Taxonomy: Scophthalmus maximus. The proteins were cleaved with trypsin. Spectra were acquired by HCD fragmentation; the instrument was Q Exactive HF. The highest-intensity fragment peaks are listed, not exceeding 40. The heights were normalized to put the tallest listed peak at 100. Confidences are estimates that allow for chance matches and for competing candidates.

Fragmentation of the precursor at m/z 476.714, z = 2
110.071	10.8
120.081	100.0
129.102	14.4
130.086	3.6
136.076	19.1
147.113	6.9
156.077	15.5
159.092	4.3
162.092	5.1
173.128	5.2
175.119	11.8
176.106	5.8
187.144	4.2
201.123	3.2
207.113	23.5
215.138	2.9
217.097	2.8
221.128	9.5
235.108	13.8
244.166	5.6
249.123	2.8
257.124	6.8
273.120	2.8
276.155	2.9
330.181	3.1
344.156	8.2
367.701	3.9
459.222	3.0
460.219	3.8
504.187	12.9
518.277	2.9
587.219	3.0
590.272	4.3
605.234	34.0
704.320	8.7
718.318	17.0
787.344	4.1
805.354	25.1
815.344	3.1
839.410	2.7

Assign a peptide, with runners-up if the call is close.
FSITC[+57.0215]STH
Conf.: secure, 99%

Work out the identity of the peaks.
110.071 Imm-H | 120.081 Imm-F | 156.077 y(1)+ | 173.128 int SI-CO | 187.144 int IT-CO | 201.123 int SI | 207.113 a(2)+ | 215.138 int IT | 217.097 b(2)-H2O+ | 235.108 b(2)+ | 257.124 y(2)+ | 330.181 b(3)-H2O+ | 344.156 y(3)+ | 504.187 y(4)+ | 587.219 y(5)-H2O+ | 605.234 y(5)+ | 718.318 y(6)+ | 787.344 y(7)-H2O+ | 805.354 y(7)+